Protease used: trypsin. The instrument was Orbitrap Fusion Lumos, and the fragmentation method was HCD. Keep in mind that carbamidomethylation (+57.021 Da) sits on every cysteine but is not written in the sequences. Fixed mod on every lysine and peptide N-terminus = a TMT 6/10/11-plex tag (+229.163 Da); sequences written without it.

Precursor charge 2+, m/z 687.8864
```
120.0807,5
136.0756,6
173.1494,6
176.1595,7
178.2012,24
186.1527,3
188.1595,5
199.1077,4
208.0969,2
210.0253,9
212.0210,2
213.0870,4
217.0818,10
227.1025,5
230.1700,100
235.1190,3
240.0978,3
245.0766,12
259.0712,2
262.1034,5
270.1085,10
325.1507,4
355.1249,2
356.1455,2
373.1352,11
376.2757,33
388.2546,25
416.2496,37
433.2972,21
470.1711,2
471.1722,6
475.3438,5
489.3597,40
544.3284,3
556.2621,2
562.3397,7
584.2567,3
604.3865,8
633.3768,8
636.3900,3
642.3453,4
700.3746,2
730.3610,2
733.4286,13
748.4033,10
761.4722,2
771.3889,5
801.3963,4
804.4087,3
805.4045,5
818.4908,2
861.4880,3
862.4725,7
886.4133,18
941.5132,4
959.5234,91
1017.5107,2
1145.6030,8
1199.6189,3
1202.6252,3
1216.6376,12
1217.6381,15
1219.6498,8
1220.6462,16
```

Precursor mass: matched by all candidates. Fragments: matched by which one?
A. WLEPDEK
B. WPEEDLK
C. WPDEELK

It's B: WPEEDLK. b and y ions that find a matching peak: 3 for A, 10 for B and 6 for C.

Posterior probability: 99%
Fragment ions:
- 230.1700: cleaved tag
- 959.5234: y6
- 489.3597: y2
- 416.2496: b1
- 376.2757: y1
- 388.2546: a1
- 886.4133: b5
- 733.4286: y4
- 245.0766: internal ED
- 217.0818: internal ED-CO
- 604.3865: y3
- 862.4725: y5
- 471.1722: internal PEED
- 227.1025: internal PE
- 771.3889: b4
- 199.1077: internal PE-CO
- 642.3453: b3
- 941.5132: y6-H2O
- 584.2567: internal PEEDL
- 356.1455: internal PEE